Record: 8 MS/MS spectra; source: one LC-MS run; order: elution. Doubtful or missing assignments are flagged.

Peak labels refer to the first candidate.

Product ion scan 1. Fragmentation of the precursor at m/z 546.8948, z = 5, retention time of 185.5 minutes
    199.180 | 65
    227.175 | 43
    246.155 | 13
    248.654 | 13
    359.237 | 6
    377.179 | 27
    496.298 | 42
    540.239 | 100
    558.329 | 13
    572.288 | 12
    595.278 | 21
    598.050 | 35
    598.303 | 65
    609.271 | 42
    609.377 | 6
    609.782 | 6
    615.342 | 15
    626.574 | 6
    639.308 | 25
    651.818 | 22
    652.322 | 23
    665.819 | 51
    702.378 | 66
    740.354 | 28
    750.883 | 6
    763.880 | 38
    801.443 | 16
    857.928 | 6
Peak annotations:
359.237: y3+
496.298: y4+
248.654: y4++
609.377: y5+
857.928: y16++
572.288: y16+++
227.175: b2+
199.180: a2+
Sequence: LLLPLEHPTPAAEHDADDALLHALR via the M+2 peak 60%

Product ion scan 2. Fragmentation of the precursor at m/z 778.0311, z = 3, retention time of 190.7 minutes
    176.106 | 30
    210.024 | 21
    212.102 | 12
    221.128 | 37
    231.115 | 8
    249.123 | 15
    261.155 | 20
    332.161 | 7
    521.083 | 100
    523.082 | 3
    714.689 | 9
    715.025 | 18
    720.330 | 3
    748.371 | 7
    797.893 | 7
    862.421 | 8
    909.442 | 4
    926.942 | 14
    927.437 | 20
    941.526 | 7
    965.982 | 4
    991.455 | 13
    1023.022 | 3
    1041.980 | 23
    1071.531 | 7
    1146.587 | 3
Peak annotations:
261.155: y2+
720.330: y6+
1146.587: y10+
748.371: y13++
797.893: y14++
862.421: y15++
926.942: y16++
991.455: y17++
1041.980: y18++
249.123: b2+
231.115: b2-H2O+
332.161: b3-H2O+
221.128: a2+
927.437: y16++ iso1
Sequence: FTTEEEVDYAAQKVC[Carbamidomethyl]EAVNK via the M+1 peak 85%
Modified residues: carbamidomethylation on C15
Elemental formula: C100H155N25O37S
Theoretical neutral mass: 2330.0736 Da
Explained intensity: 46%
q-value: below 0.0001

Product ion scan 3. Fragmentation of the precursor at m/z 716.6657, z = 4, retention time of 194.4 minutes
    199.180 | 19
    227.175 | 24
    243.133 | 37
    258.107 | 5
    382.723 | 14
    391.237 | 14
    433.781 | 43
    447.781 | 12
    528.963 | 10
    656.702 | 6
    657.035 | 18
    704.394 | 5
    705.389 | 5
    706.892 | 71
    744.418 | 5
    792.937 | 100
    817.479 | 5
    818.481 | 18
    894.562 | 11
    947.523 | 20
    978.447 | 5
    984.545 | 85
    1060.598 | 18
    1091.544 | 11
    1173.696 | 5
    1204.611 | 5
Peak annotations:
706.892: y11++
984.545: y16++
656.702: y16+++
391.237: b7++
894.562: b8+
447.781: b8++
382.723: b7-NH3++
657.035: y16+++ iso1
Sequence: TRKPANLIPLMTLLREHFKPMQVK via the M+2 peak 60%

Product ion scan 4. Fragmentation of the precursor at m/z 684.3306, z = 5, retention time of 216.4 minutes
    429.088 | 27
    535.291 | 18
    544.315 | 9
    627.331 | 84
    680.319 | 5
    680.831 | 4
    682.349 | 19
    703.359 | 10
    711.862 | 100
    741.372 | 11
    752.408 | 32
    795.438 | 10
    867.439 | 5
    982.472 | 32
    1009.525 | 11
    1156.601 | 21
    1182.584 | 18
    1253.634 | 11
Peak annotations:
741.372: y6+
711.862: y13++
680.319: b11++
703.359: y13-NH3++
Sequence: LFQWYHEGLNAFLN[Deamidated]TC[Carbamidomethyl]PTGNALQHQFGPR 20% or LFQWYHEGLNAFLNTC[Carbamidomethyl]PTGNALQHQFGPR via the M+1 peak 20% or LFQWYHEGLN[Deamidated]AFLNTC[Carbamidomethyl]PTGNALQHQFGPR 15%
A deamidated peptide is hard to tell from a heavier isotope of the unmodified one.

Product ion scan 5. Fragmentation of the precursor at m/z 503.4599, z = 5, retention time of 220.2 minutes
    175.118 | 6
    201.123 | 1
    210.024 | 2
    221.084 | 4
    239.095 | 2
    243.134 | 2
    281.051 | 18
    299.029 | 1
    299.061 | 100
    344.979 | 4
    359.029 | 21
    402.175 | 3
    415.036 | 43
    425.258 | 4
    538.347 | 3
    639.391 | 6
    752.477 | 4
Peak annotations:
175.118: y1+
425.258: y3+
538.347: y4+
639.391: y5+
752.477: y6+
Sequence: C[Carbamidomethyl]KNEEAEAERVAMEILTLHLR via the M+1 peak 90%
Modified residues: carbamidomethylation on C1
Elemental formula: C105H178N32O35S2
Theoretical neutral mass: 2511.2574 Da
Explained intensity: 10%
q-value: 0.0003

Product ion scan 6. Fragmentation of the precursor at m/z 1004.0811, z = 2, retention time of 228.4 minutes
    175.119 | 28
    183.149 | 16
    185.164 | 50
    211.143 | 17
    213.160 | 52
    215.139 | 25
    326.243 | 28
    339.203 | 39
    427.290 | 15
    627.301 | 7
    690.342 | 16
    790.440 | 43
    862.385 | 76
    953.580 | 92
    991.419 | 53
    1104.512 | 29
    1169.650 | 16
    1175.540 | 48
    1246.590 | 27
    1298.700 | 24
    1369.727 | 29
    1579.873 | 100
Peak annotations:
175.119: y1+
953.580: y9+
1169.650: y11+
1298.700: y12+
1369.727: y13+
1579.873: y15+
790.440: y15++
213.160: b2+
326.243: b3+
427.290: b4+
185.164: a2+
183.149: internal PL-CO
211.143: internal PL
215.139: internal LT
627.301: internal PLAETD
Sequence: VILTPLAETDPAALVLVDR via the M+1 peak 90%
Modified residues: none
Elemental formula: C91H156N22O28
Theoretical neutral mass: 2005.1459 Da
Explained intensity: 65%
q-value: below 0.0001

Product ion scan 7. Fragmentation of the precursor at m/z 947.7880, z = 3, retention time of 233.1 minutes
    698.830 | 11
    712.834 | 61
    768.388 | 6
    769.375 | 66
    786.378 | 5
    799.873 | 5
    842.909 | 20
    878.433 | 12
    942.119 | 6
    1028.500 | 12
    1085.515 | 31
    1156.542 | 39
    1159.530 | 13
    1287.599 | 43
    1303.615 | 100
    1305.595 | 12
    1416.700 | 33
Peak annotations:
768.388: y6+
1085.515: y9+
1156.542: y10+
1303.615: y11+
1416.700: y12+
786.378: b7+
1028.500: b9+
1159.530: b10+
1287.599: b11+
712.834: b12++
769.375: b13++
842.909: b14++
878.433: b15++
Sequence: SNRVDVDELMQHLFATTDLESTYR via the M+1 peak 90%
Modified residues: none
Elemental formula: C121H190N34O43S
Theoretical neutral mass: 2839.3447 Da
Explained intensity: 93%
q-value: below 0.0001

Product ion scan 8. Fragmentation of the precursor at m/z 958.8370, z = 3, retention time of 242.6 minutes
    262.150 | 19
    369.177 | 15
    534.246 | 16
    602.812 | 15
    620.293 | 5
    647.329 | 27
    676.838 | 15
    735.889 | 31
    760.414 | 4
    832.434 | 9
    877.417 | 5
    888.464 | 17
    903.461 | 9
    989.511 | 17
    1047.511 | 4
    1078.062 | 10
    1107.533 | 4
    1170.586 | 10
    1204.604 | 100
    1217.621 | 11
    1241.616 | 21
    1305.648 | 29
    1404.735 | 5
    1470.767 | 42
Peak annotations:
262.150: y2+
832.434: y7+
903.461: y8+
1204.604: y11+
602.812: y11++
1305.648: y12+
1404.735: y13+
1078.062: y21++
620.293: b12-H2O++
676.838: b13-H2O++
Sequence: QWLSGFHGSVGTLVVTPGFAGLWVDSR via the M+1 peak 90%
Modified residues: none
Elemental formula: C134H197N35O36
Theoretical neutral mass: 2872.4660 Da
Explained intensity: 49%
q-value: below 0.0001

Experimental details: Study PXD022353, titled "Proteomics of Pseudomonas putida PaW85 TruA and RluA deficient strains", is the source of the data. Organism(s): Pseudomonas putida KT2440. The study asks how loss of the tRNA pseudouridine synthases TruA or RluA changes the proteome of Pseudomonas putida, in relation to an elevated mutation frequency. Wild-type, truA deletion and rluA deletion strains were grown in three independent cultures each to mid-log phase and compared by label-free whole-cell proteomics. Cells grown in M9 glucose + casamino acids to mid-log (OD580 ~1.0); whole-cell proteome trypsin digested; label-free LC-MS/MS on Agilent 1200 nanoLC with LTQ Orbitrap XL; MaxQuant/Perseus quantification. Cleaved with trypsin. Data were collected on LTQ Orbitrap XL.